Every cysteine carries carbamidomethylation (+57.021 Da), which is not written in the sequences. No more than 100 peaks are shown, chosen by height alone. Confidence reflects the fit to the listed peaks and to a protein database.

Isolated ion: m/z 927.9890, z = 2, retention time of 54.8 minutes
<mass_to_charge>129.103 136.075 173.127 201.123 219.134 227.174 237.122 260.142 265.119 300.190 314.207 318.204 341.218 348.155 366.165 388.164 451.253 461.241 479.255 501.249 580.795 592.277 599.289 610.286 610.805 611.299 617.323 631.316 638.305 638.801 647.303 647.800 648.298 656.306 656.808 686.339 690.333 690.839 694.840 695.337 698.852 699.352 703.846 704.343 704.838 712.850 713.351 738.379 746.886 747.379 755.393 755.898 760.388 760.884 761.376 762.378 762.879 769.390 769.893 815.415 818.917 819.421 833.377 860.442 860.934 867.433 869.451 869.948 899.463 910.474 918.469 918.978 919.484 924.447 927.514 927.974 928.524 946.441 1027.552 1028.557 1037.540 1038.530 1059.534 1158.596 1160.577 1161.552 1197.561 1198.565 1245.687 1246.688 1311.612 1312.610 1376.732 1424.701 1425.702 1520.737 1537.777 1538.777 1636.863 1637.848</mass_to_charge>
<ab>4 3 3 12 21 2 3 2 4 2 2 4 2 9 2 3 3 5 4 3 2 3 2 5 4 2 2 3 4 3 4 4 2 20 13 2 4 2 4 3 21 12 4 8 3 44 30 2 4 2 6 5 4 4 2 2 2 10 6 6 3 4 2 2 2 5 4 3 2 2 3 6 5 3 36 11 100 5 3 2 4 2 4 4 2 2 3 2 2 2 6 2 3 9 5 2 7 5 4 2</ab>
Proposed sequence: YTTIMKEGLCNLLVTV (prob. 99%)
Mods: only the fixed ones; Elemental formula: C82H139N19O25S2; Error: +0.2 ppm; Cleavages seen: 14 of 15; Order not fixed by the main ion series: Y1-T2
Peak annotations: immonium Y = 136.075 | y2-H2O = 201.123 | y2 = 219.134 | LL internal = 227.174 | a2 = 237.122 | MK internal = 260.142 | b2 = 265.119 | y3-H2O = 300.190 | LVT internal = 314.207 | y3 = 318.204 | NLL internal = 341.218 | b3-H2O = 348.155 | b3 = 366.165 | LCN internal = 388.164 | a4 = 451.253 | b4-H2O = 461.241 | b4 = 479.255 | LCNL internal = 501.249 | b5-H2O = 592.277 | b10++ = 599.289 | b5 = 610.286 | b11-H2O++ = 647.303 | b11-NH3++ = 647.800 | b11-NH3++ isotope = 648.298 | b11++ = 656.306 | b11++ isotope = 656.808 | b12-H2O++ = 703.846 | b12-NH3++ = 704.343 | b12++ = 712.850 | b12++ isotope = 713.351 | b6 = 738.379 | b13-H2O++ = 760.388 | b13-NH3++ = 760.884 | b13++ = 769.390 | b13++ isotope = 769.893 | b14++ = 818.917 | b14++ isotope = 819.421 | b15-H2O++ = 860.442 | b7 = 867.433 | b15++ = 869.451 | b15++ isotope = 869.948 | p-H2O++ = 918.978 | p-H2O++ isotope = 919.484 | b8 = 924.447 | b9 = 1037.540 | b10 = 1197.561 | b10 isotope = 1198.565 | y11 = 1245.687 | y11 isotope = 1246.688 | b11 = 1311.612 | b11 isotope = 1312.610 | y12 = 1376.732 | b12 = 1424.701 | b12 isotope = 1425.702 | b13-NH3 = 1520.737 | b13 = 1537.777 | b13 isotope = 1538.777 | b14 = 1636.863

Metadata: Recorded for this sample: run type: standard. The fragments were produced by HCD. Origin: chemical peptide synthesis.